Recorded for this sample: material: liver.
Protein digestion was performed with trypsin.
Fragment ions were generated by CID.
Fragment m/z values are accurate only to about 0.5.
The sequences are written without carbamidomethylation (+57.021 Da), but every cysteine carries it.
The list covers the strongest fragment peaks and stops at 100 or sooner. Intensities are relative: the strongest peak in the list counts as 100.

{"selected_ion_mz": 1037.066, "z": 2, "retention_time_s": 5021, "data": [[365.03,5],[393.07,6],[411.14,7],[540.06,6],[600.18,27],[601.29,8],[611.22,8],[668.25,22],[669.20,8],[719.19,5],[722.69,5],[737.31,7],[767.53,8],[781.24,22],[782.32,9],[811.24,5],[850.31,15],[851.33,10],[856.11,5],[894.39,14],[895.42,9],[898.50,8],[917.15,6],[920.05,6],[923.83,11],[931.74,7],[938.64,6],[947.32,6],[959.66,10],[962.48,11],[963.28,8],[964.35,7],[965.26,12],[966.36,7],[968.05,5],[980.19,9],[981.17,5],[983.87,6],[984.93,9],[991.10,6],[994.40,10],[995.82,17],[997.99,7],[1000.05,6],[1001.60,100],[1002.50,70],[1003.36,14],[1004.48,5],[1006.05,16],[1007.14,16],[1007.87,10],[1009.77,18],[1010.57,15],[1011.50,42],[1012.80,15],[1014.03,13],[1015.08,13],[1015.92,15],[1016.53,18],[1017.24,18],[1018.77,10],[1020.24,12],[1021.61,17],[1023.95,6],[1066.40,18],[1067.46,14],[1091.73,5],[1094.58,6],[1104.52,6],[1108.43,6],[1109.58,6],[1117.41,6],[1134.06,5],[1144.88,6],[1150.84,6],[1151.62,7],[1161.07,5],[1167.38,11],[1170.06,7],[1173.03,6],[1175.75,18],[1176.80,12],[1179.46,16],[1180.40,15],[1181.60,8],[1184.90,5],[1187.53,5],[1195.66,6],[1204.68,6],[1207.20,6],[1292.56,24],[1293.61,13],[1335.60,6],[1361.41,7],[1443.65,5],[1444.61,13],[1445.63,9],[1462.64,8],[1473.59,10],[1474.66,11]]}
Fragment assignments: 600.18 = y5, 737.31 = y6, 850.31 = y7, 965.26 = y8, 1066.40 = y9, 1179.46 = y10, 1292.56 = y11, 1462.64 = y13, 411.14 = b4, 540.06 = b5, 611.22 = b6, 668.25 = b7, 781.24 = b8, 894.39 = b9, 1108.43 = b11, 1473.59 = b14, 719.19 = y6-H2O, 947.32 = y8-H2O, 393.07 = b4-H2O, 601.29 = y5 iso1, 669.20 = b7 iso1, 782.32 = b8 iso1, 851.33 = y7 iso1, 895.42 = b9 iso1, 966.36 = y8 iso1, 1067.46 = y9 iso1, 1293.61 = y11 iso1, 1474.66 = b14 iso1
Assignment: [-17.0265]-QVTVEAGILLTDLHPQLDK (prob. 0.99)
PTMs: cyclisation to pyroglutamate on the N-terminus; Chemical formula: C93H153N23O30; Bonds covered: 11 of 18; Measured neutral mass: 2072.117 Da; Order not fixed by the main ion series: Q1-V4, P15-K19